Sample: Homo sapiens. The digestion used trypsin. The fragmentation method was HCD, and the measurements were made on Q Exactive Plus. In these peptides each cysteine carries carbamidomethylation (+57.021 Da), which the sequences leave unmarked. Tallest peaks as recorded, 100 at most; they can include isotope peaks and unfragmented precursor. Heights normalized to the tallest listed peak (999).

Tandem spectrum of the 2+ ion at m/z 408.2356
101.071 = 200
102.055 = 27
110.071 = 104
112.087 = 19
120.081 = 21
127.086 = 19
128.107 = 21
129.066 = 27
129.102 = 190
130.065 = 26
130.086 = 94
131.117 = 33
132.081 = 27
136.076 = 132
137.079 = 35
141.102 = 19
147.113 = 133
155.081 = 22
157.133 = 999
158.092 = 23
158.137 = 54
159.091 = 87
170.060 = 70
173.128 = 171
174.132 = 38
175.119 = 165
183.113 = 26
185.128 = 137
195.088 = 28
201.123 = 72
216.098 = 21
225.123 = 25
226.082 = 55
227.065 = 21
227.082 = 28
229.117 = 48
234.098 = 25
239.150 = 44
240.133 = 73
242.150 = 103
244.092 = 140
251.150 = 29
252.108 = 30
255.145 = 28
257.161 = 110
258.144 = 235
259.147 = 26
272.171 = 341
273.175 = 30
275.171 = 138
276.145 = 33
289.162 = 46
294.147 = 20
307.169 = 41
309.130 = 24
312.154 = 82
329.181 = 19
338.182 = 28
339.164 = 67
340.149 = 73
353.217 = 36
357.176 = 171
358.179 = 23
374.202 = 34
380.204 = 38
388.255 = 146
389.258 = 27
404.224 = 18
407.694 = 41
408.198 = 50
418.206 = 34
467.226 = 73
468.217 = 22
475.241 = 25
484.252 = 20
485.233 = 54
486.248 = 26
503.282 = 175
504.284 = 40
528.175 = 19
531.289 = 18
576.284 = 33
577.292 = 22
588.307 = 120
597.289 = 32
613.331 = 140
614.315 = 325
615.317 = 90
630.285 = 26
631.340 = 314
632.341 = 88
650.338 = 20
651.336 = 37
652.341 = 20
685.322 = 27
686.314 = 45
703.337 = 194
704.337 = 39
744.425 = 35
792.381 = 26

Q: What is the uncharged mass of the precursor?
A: 814.457 Da, the result of (m/z minus 1.00728) times 2.

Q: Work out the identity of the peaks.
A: y1 147.113, y2 275.171, y3 388.255, y4 503.282, y5 631.340, y6 744.425, b2 185.128, y1-H2O 129.102, y1-NH3 130.086, y2-H2O 257.161, y2-NH3 258.144, y5-H2O 613.331, y5-NH3 614.315, y5-H2O(2+) 307.169, a2 157.133, internal DI-CO 201.123, internal QD-CO 216.098, internal DI 229.117, internal LQ 242.150, internal QD 244.092, internal LQD 357.176, internal QDIQ 485.233, Q immonium 101.071, a2 M+1 158.137, y2-NH3 M+1 259.147, internal LQD M+1 358.179, y3 M+1 389.258, y4 M+1 504.284, y5-NH3 M+1 615.317, y5 M+1 632.341

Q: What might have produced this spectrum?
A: ALQDIQK, secure, 99%

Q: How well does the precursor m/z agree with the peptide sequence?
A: From the calculated m/z, 408.2347, an error of +2.2 ppm follows.

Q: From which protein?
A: Early endosome antigen 1 (EEA1, Q15075), residues 1104 to 1110.